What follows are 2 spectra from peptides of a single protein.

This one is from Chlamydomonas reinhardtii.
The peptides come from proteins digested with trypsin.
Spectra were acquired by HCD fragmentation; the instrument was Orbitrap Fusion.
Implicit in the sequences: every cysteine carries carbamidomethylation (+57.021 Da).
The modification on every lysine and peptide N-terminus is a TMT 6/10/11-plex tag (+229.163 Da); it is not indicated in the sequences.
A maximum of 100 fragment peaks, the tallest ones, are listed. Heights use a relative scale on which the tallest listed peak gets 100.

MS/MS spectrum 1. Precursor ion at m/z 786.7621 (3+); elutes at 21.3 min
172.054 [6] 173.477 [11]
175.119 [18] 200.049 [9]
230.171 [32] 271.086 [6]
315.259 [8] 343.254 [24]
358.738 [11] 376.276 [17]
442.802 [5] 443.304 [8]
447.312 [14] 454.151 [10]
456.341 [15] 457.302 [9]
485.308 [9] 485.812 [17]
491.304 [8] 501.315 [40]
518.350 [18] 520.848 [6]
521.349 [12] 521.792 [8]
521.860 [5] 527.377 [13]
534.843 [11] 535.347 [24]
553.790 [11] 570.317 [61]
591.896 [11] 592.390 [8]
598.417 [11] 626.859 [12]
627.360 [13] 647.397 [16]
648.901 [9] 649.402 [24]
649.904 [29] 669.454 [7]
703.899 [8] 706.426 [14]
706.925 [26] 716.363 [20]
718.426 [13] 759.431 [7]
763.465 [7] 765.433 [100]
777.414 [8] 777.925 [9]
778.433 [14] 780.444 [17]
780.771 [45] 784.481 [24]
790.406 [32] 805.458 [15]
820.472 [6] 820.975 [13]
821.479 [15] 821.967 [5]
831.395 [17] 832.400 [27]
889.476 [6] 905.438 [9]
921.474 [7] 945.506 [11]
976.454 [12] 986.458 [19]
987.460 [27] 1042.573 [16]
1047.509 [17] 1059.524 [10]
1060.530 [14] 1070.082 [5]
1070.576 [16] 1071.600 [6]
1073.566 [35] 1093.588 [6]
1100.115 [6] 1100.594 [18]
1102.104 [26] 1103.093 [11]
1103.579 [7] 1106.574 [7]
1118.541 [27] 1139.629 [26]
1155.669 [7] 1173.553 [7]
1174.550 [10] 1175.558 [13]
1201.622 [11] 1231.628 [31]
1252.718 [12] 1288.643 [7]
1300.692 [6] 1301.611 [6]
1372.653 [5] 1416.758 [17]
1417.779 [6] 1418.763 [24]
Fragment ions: y1 +K = 376.276, y2 +A = 447.312, y3 +A = 518.350, y4 +E = 647.397, y5 +A = 718.426, y6 +S = 805.458, y9 +PGM[+15.9949] = 1106.574, y9++ = 553.790, b8 = 1139.629, b8++ = 570.317, b9 +L = 1252.718, b9++ = 626.859, b11++ +PG = 703.899, b12++ +M[+15.9949] = 777.414, y9-CH4SO = 1042.573, y9-CH4SO++ = 521.792, p-CH4SO+++ = 765.433, whole tag = 230.171, b9++ M+1 = 627.360
Suggested sequence: EVRPALEDLPGM[+15.9949]SAEAAK 0.99

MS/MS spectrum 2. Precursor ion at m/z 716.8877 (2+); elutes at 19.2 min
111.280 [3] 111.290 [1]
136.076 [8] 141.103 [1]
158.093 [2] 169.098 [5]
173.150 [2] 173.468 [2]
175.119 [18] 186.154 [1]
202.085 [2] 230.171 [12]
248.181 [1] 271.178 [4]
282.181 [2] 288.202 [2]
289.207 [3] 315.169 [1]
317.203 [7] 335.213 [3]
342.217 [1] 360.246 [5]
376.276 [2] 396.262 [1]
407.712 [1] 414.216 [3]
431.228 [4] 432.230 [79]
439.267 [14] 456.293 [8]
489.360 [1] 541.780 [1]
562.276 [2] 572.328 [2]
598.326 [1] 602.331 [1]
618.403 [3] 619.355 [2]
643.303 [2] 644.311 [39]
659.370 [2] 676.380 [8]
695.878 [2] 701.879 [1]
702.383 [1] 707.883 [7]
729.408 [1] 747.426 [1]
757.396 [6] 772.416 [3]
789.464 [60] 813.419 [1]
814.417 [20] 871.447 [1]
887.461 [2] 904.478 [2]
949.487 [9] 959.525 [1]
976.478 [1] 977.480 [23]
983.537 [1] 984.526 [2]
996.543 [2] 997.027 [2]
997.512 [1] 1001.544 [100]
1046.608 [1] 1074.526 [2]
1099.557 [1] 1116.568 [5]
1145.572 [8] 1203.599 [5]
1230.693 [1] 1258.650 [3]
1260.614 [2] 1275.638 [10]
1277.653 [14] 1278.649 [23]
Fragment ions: y1 +R = 175.119, y2 +I = 288.202, y4 +PA = 456.293, y5 +Y = 619.355, y6 +G = 676.380, y7 +I = 789.464, y9 +PD = 1001.544, y10 +D = 1116.568, b1 +S = 317.203, b2 +D = 432.230, b4 +PD = 644.311, b5 +I = 757.396, b6 +G = 814.417, b7 +Y = 977.480, b8 +P = 1074.526, b9 +A = 1145.572, b10 +I = 1258.650, y1-NH3 = 158.093, y2-NH3 = 271.178, y3-NH3 = 342.217, y4-NH3 = 439.267, y5-NH3 = 602.331, y8-NH3 = 887.461, y9-H2O = 983.537, y9-NH3 = 984.526, b2-H2O = 414.216, a1 = 289.207, a7 = 949.487, p-H2O++ = 707.883, internal PA-CO = 141.103, internal PA = 169.098, internal PAI = 282.181, internal IGYP = 431.228, imm(Y) = 136.076, whole tag = 230.171
Suggested sequence: SDPDIGYPAIR 0.99

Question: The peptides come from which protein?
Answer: Flagellar associated protein (CHLRE_14g614850v5, A0A2K3CXH6).